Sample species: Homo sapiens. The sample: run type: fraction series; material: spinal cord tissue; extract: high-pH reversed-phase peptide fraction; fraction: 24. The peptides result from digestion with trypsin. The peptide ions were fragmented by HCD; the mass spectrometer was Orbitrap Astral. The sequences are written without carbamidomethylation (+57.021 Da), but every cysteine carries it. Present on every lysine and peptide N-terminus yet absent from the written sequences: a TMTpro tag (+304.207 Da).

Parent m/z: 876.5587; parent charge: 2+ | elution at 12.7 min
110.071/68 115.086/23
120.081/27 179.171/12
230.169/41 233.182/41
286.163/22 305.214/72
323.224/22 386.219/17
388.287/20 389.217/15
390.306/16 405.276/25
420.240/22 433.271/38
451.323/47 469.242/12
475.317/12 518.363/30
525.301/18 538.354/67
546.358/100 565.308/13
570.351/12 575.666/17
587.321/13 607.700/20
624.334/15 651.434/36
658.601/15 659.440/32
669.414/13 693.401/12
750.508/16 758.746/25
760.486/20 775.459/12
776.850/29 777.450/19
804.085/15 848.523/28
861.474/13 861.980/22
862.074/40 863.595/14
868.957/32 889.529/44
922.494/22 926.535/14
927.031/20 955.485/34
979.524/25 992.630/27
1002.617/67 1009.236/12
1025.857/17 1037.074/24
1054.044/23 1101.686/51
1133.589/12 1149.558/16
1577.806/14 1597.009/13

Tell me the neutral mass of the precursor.
Take the m/z, subtract 1.00728, multiply what remains by 2, and you get 1751.103 Da.

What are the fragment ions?
451.323: y1 | 538.354: y2 | 651.434: y3 | 750.508: y4 | 863.595: y5 | 992.630: y6 | 433.271: b1 | 546.358: b2 | 659.440: b3 | 760.486: b4 | 889.529: b5 | 1002.617: b6 | 1101.686: b7 | 405.276: a1 | 518.363: a2 | 305.214: tag ion

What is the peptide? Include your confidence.
QLITELVISK
Est. probability: 0.99
Alternative assignments: none

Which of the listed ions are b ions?
b1, b2, b3, b4, b5, b6 and b7.

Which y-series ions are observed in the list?
y1, y2, y3, y4, y5 and y6.

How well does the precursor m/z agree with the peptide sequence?
The m/z should be 876.5600 in theory, so the error is -1.4 ppm.

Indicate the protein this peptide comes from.
Synapsin-2 (SYN2, Q92777), residues 404 to 413.